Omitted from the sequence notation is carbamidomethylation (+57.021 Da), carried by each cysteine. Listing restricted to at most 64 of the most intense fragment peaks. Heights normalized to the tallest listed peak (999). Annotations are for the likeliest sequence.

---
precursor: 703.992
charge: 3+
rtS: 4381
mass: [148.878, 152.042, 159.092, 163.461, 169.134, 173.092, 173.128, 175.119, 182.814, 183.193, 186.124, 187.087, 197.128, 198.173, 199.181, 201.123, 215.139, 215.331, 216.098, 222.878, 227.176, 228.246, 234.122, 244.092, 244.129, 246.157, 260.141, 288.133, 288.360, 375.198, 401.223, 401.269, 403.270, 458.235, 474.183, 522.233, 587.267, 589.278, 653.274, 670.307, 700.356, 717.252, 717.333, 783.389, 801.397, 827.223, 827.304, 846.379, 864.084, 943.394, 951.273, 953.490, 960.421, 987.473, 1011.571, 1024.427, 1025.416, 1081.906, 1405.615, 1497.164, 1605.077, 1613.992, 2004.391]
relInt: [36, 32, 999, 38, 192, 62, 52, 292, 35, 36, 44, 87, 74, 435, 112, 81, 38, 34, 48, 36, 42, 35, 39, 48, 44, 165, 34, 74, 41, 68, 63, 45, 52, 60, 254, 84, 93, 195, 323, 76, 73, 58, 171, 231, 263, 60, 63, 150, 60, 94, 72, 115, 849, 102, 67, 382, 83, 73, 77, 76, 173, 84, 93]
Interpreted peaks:
mz,ion
159.092,imm. W
960.421,y8-CH4SO+
1024.427,y8+
653.274,y5+
175.119,y1+
801.397,b7+
474.183,b4+
783.389,b7-H2O+
589.278,y5-CH4SO+
717.333,y6-CH4SO+
246.157,y2+
846.379,y7-CH4SO+
199.181,int IL-CO
987.473,b8+
587.267,b5+
522.233,y4+
288.133,int TW
197.128,int LT-H2O
700.356,b6+
375.198,y3+
458.235,y4-CH4SO+
244.092,int NE
216.098,int NE-CO
244.129,int DK
227.176,int IL
215.139,int LT
260.141,int TW-CO
Proposed peptide: DDKDILTWVNEQMM(+15.99)EAR (high)
Formula: C88H140N24O32S2
Intensity explained: 65%
Precursor neutral mass: 2108.954 Da
Residues the ladder does not order: D1-D4, N10-Q12

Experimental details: The specimen is from Schistosoma mansoni. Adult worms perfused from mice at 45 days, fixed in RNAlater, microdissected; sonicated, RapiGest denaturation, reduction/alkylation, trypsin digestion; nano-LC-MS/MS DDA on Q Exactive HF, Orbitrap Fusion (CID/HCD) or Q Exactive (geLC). The sample: material: esophageal fragment; time: adult, 45 days after mouse infection. Proteolytic enzyme: trypsin.